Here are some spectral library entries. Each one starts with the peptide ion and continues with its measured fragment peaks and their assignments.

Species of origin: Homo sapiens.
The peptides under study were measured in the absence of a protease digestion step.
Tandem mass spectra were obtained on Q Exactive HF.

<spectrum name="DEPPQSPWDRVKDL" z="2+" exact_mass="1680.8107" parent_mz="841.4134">
<mass_to_charge>120.080 129.102 133.086 195.113 212.141 217.085 226.119 245.076 311.221 312.692 323.169 325.700 338.706 342.131 368.228 375.228 381.233 394.242 407.248 410.206 423.761 436.771 449.774 459.280 462.783 475.291 475.794 483.301 492.302 505.304 517.819 518.320 531.327 535.324 543.823 544.331 547.816 568.378 573.851 574.349 586.359 586.858 587.349 596.325 613.823 630.396 632.390 644.830 645.331 653.429 653.831 654.324 662.844 670.854 673.928 674.419 683.447 683.924 684.405 705.419 710.380 710.867 719.381 719.873 720.359 738.487 740.271 747.449 756.449 763.950 774.907 775.397 775.878 781.459 782.429 783.919 789.973 790.482 799.474 806.483 808.378 811.983 814.738 815.065 815.477 823.546 823.972 824.509 832.506 833.013 833.504 833.991 1028.552 1115.590 1116.571 1243.637 1244.660 1340.689 1342.731 1437.745</mass_to_charge>
<intensity>38 69 25 35 17 47 28 83 23 29 51 35 21 29 35 22 59 56 22 57 26 45 61 24 58 20 20 19 20 41 17 41 41 20 20 39 24 17 17 29 29 67 36 138 21 48 17 21 28 30 120 84 58 95 20 52 53 26 20 21 67 69 999 797 220 46 36 20 17 19 23 23 21 19 23 18 28 33 19 110 26 18 35 22 138 218 29 62 90 100 92 33 131 95 43 20 19 111 18 21</intensity>
<ann>"" "" "" "" "" "a2" "" "b2" "" "" "" "" "" "b3" "" "y3" "" "" "" "int PPQS" "" "" "" "" "" "" "" "" "" "" "" "" "" "" "" "" "" "" "" "" "" "" "" "" "y10-NH3^2+" "y5" "" "" "" "" "" "" "" "y11^2+" "" "" "" "" "" "" "y12-H2O^2+" "y12-NH3^2+" "y12^2+" "" "" "" "" "" "" "" "y13-H2O^2+" "y13-NH3^2+" "b13^2+" "" "int PWDRVK" "" "" "" "" "" "" "" "" "" "" "" "" "" "" "" "" "" "y8" "y9" "" "y10" "" "y11" "" "y12"</ann>
</spectrum>
Estimated confidence: confident